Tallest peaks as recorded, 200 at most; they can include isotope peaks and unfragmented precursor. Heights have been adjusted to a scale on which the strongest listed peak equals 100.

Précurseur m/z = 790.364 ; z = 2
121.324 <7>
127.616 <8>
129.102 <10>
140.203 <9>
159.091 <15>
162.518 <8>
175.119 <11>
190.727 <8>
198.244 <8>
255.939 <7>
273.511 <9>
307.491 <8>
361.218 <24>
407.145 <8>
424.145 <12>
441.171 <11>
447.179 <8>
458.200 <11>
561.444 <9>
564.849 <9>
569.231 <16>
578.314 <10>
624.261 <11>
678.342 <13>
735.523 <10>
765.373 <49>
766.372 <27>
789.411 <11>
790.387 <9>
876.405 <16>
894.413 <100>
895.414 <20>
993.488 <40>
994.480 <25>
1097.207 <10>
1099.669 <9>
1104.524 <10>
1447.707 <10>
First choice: ETNNQVESSTESVR
Est. probability: 90%
Not ruled out: none found
Modifications: none | Formula: C61H102N20O29 | Monoisotopic mass: 1578.7122 Da | Bonds covered: 6 of 13 | From protein: ferroxidase (HEPH, A0A671WZZ9) | Protein's organism: Sparus aurata | Neutral mass: 1578.713 Da | Residues the ladder does not order: E1-Q5, S9-E11, S12-V13
Explained peaks: y1 at 175.119, y3 at 361.218, b4-H2O at 441.171, int. TNNQ at 458.200, b5-H2O at 569.231, y6 at 678.342, y7 at 765.373, y7 isotope at 766.372, y8-H2O at 876.405, y8 at 894.413, y8 isotope at 895.414, y9 at 993.488, y10-NH3 at 1104.524

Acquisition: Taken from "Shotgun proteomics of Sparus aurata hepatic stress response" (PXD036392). The sample comes from Sparus aurata. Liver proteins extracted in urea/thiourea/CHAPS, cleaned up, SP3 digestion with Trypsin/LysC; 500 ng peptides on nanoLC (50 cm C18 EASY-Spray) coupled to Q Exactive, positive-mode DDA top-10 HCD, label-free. Conditions of this sample: material: liver; trial: net handling; time: 45 days. The sample was digested using trypsin. The mass spectrometer was Q Exactive.